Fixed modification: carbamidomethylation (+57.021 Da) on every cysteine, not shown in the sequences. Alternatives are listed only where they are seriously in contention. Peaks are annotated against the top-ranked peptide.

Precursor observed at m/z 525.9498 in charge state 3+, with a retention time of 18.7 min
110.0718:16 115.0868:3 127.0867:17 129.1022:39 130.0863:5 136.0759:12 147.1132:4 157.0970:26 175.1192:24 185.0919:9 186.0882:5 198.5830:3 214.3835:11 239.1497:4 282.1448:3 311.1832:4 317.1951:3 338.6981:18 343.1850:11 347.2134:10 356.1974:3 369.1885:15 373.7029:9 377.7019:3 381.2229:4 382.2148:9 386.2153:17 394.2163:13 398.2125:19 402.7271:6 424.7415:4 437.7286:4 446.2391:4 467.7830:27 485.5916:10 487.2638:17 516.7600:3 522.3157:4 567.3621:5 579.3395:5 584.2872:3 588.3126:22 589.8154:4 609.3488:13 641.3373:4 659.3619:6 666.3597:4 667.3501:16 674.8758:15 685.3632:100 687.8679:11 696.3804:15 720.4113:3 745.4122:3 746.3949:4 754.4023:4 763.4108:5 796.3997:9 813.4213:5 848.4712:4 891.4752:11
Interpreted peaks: [(175.12, "y1"), (386.22, "y3"), (487.26, "y4"), (588.31, "y5"), (685.36, "y6"), (343.19, "y6^2+"), (813.42, "y7"), (589.82, "y10^2+"), (696.38, "y12^2+"), (185.09, "b2"), (398.21, "b4"), (763.41, "b7"), (382.21, "b7^2+"), (891.48, "b8"), (446.24, "b8^2+"), (369.19, "y3-NH3"), (667.35, "y6-H2O"), (796.40, "y7-NH3"), (659.36, "y11-NH3^2+"), (687.87, "y12-NH3^2+"), (745.41, "b7-H2O"), (746.39, "b7-NH3"), (373.70, "b7-NH3^2+"), (437.73, "b8-NH3^2+"), (157.10, "a2"), (311.18, "internal PGR"), (522.32, "internal RPPK[+43.0058]")]
ID: SPGRPPK[+43.0058]QPTTPNR
Reliability: 90%
Runners-up: none close
Precursor mass error: -0.1 ppm
Matched intensity: 57%
Cleavages seen: 8 of 13
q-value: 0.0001
Protein: Delta(14)-sterol reductase (DPMN_089177, A0A9D4QYK9)
Residues the ladder does not order: S1-P2, G3-R4, P5-K7, P12-N13

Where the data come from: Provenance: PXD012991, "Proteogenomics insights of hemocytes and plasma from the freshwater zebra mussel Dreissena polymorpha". Organism: Dreissena polymorpha. Digestion enzyme: trypsin. The mass spectrometer used for acquisition was Q Exactive.